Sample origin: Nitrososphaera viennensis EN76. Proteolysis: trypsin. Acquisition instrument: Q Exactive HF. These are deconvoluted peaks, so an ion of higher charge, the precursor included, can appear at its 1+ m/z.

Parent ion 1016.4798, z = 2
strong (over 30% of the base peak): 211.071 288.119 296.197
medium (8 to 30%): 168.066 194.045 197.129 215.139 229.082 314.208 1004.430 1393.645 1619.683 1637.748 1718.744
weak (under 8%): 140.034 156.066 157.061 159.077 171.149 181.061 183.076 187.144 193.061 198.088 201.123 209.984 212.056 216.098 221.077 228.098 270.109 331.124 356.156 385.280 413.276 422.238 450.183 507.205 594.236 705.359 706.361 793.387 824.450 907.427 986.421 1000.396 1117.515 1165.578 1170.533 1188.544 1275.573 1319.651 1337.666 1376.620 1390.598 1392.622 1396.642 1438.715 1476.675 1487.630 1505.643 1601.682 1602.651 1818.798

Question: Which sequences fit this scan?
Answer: LTVVNDDSAIHTATSGTGASD (confidence 99%)

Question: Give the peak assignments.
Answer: 187.144: a2, 197.129: b2-H2O, 198.088: int GTG-H2O, 215.139: b2, 216.098: int GTG, 221.077: y2, 296.197: b3-H2O, 314.208: b3, 331.124: y4-H2O, 385.280: a4, 413.276: b4, 450.183: y5, 507.205: y6, 594.236: y7, 986.421: y11-H2O, 1004.430: y11, 1117.515: y12, 1165.578: b11, 1170.533: y13-H2O, 1188.544: y13, 1275.573: y14, 1319.651: b13-H2O, 1337.666: b13, 1390.598: y15, 1438.715: b14, 1487.630: y16-H2O, 1505.643: y16, 1601.682: y17-H2O, 1602.651: y17-NH3, 1619.683: y17, 1718.744: y18

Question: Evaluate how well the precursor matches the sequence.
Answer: The mass error is +2.8 ppm, as the calculated m/z is 1016.4769.

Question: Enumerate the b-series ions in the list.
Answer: b2, b3, b4, b11, b13 and b14.

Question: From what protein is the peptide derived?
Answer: Putative blue (Type 1) copper domain protein (NVIE_027550, A0A060HVG4), residues 217 to 237.

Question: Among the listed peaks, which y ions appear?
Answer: y2, y5, y6, y7, y11, y12, y13, y14, y15, y16, y17 and y18.